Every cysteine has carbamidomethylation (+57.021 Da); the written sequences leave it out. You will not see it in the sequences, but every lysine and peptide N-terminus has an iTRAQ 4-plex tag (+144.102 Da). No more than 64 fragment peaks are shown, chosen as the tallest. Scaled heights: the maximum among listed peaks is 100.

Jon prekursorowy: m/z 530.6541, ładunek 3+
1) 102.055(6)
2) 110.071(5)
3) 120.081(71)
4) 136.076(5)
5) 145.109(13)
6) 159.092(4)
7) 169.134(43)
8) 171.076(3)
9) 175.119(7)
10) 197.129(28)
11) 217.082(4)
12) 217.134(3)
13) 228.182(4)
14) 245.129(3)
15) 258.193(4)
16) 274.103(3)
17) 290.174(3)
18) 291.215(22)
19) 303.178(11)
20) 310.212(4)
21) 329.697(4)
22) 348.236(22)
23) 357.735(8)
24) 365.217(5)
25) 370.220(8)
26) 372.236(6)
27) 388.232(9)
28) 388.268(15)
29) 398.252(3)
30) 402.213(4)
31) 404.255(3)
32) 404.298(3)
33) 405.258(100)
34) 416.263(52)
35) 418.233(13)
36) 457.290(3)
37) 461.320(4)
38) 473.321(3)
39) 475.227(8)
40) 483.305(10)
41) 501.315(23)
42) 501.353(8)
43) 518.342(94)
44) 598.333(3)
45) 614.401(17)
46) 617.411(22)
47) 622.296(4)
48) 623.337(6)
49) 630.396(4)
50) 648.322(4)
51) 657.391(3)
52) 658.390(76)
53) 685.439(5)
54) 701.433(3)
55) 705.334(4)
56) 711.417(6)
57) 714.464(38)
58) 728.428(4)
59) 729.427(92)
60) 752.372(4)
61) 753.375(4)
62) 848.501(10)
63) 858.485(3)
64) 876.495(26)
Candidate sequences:
* GTLIEAFPVLGGK 99%
Modified residues: only the fixed ones; Elemental formula: C69[13C]6H124N16[15N]2O19; Calculated monoisotopic mass: 1588.9432 Da; Error: -1.7 ppm; Backbone bonds with an ion: 10 of 12; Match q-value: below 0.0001
What each peak is: y1 +K 291.215 | y2 +G 348.236 | y3 +G 405.258 | y4 +L 518.342 | y5 +V 617.411 | y6 +P 714.464 | y6 2+ 357.735 | b2 +GT 303.178 | b3 +L 416.263 | b5 +IE 658.390 | b6 +A 729.427 | b7 +F 876.495 | y3-NH3 388.232 | y4-NH3 501.315 | b3-H2O 398.252 | b6-H2O 711.417 | b7-H2O 858.485 | a3 388.268 | a5 630.396 | a6 701.433 | a7 848.501 | internal PV-CO 169.134 | internal PV 197.129 | internal FP-CO 217.134 | internal FP 245.129 | internal PVL 310.212 | E immonium 102.055 | F immonium 120.081 | cleaved tag 145.109

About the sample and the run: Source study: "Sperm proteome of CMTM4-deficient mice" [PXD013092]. Source organism: Mus musculus. Recorded for this sample: material: sperm; itraq mix: Cmtm4 knockout and wild type. Peptides were generated by digestion with trypsin. The peptides were measured on Q Exactive.